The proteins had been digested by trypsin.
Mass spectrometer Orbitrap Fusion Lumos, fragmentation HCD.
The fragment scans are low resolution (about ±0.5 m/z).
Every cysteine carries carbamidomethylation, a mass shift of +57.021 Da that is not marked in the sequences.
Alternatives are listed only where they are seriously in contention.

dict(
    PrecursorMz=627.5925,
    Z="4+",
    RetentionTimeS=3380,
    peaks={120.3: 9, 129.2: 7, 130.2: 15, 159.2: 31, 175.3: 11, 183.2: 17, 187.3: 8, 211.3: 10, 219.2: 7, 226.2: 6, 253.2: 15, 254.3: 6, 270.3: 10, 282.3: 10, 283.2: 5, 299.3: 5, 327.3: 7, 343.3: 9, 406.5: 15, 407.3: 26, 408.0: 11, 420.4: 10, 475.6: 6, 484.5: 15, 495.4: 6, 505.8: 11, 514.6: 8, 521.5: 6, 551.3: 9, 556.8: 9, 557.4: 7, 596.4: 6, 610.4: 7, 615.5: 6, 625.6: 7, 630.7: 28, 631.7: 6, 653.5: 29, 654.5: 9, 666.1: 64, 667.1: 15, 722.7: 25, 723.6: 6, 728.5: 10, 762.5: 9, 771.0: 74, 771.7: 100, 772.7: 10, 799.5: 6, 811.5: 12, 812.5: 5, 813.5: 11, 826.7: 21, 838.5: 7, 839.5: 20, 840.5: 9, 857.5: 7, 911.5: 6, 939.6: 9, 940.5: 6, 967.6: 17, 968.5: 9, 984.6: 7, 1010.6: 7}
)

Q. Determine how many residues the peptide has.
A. Peptide length = 21 residues.

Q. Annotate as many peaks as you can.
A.
175.3 y(1)
343.3 y(3)
813.5 y(6)
407.3 y(6)++
521.5 y(8)++
630.7 y(10)++
666.1 y(11)++
771.0 y(13)++
514.6 y(13)+++
270.3 b(2)
495.4 b(4)
596.4 b(5)
653.5 b(6)
327.3 b(6)++
839.5 b(7)
420.4 b(7)++
967.6 b(8)
484.5 b(8)++
610.4 y(5)-NH3
911.5 y(7)-NH3
253.2 b(2)-NH3
811.5 a(7)
939.6 a(8)
722.7 y(12)++ or b(18)+++
120.3 F immonium
159.2 W immonium
654.5 b(6) M+1
840.5 b(7) M+1
968.5 b(8) M+1

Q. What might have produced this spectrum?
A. LRPQTGWQPLAFALDWQRPAR, 99%